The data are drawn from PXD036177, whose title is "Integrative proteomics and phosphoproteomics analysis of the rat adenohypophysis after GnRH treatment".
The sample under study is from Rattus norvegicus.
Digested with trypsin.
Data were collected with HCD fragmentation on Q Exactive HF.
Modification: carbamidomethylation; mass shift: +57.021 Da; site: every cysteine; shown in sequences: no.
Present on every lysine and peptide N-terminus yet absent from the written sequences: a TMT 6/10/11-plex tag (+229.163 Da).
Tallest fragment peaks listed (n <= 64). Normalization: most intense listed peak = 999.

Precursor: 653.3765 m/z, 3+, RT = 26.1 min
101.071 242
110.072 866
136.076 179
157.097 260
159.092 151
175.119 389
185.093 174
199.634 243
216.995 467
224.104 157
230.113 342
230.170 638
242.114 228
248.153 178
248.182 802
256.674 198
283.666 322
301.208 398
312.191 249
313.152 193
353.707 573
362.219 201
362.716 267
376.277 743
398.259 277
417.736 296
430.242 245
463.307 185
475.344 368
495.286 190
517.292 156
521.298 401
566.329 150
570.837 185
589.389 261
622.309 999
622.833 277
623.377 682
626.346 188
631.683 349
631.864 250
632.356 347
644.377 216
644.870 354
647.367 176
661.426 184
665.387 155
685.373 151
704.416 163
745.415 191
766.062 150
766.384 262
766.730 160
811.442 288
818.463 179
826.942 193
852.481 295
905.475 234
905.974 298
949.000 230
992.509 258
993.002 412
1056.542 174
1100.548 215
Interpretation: RVNAIEEVNN[+0.9840]NVK (prob. 60%)
Fragment annotation: [(230.170, "tag ion"), (376.277, "y1"), (475.344, "y2"), (521.298, "b7^2"), (570.837, "b8^2"), (589.389, "y3"), (647.367, "p-H2O^3"), (685.373, "b10^2"), (704.416, "y4"), (818.463, "y5")]